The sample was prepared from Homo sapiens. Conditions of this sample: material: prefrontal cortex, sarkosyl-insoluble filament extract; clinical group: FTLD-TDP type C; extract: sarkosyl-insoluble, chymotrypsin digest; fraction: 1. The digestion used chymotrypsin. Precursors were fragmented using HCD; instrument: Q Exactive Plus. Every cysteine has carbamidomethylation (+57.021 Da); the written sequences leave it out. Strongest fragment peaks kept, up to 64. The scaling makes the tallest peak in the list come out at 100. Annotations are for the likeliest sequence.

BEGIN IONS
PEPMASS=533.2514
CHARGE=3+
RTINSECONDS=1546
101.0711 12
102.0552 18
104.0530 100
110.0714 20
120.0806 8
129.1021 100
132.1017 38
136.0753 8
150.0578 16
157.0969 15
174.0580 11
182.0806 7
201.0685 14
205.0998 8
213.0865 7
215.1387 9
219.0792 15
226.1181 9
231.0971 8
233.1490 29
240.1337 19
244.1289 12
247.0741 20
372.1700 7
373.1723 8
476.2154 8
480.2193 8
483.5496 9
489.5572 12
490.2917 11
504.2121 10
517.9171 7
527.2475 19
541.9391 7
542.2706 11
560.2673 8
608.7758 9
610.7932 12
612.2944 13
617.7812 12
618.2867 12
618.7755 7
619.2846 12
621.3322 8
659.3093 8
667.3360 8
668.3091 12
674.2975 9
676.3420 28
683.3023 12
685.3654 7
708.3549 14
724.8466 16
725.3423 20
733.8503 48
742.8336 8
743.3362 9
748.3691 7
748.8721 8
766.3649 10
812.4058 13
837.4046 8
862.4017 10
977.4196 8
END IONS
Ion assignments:
  132.1017 y1 +L
  233.1490 y2 +T
  490.2917 y4 +KE
  621.3322 y5 +M
  708.3549 y6 +S
  837.4046 y7 +E
  612.2944 y10²⁺ +EKE
  676.3420 y11²⁺ +K
  733.8503 y12²⁺ +D
  247.0741 b2 +MD
  504.2121 b4 +KE
  977.4196 b8
  618.7755 b10²⁺ +MK
  683.3023 b11²⁺ +E
  215.1387 y2-H2O
  667.3360 y11-H2O²⁺
  724.8466 y12-H2O²⁺
  725.3423 y12-NH3²⁺
  743.3362 b6-H2O
  372.1700 b6-H2O²⁺
  674.2975 b11-H2O²⁺
  219.0792 a2
  476.2154 a4
  527.2475 prec-H2O³⁺
  213.0865 ET-H2O internal
  231.0971 ET internal
  244.1289 DK internal
  373.1723 DKE internal
  102.0552 E immonium
  104.0530 M immonium
What it could be:
#1 MDKEKEESMKETL (prob. 0.99)
Calculated monoisotopic mass: 1596.7375 Da
Mass error: -3.2 ppm
Share of listed intensity explained: 54%
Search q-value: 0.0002
Neutral mass: 1596.732 Da